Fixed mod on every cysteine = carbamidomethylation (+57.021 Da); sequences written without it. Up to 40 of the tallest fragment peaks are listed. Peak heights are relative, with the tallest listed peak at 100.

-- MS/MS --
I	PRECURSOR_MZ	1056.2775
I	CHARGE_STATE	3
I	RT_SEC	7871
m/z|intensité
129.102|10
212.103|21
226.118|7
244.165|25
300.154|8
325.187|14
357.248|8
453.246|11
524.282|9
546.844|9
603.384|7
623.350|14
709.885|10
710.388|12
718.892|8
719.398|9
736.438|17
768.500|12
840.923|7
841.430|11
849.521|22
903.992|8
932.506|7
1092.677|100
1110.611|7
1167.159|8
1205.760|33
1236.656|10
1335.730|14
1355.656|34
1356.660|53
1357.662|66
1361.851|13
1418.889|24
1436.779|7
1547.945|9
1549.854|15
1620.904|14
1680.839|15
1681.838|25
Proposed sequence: NDE[-18.0106]ELNKLLGKVTIAQGGVLPNIQAVLLPK
Probability correct: 10%
Competing matches: NDEE[-18.0106]LNKLLGKVTIAQGGVLPNIQAVLLPK (confidence 10%); ND[-18.0106]EELNKLLGKVTIAQGGVLPNIQAVLLPK (confidence 10%); another sequence or form (confidence 70%)
Same sequence; the site is what is uncertain.
Observed mass: 3165.811 Da
Fragment matches for the leading candidate: y1-H2O 129.10, internal PN 212.10, y2 244.17, internal LPN 325.19, y3 357.25, internal PNIQ 453.25, internal PNIQA 524.28, y10 2+ 546.84, y11 2+ 603.38, internal PNIQAV 623.35, b13-H2O 2+ 709.89, b13-NH3 2+ 710.39, b13 2+ 718.89, b13 2+ isotope 719.40, y7 768.50, y10 1092.68, y11 1205.76, b11 1236.66, b12 1335.73, y13 1361.85, y14 1418.89, b13 1436.78, b14 1549.85, b15 1620.90

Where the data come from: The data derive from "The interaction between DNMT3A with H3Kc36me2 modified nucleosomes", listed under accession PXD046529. Origin (species): Homo sapiens. Sample details: material: recombinant DNMT3A1 (1-427) in complex with H3Kc36me2 nucleosomes; treatment: EDC/sulfo-NHS cross-linking; extract: gel bands above DNMT3A1 1-427, tryptic digest. Enzyme: trypsin. Measurements were performed with Orbitrap Fusion Lumos as the instrument.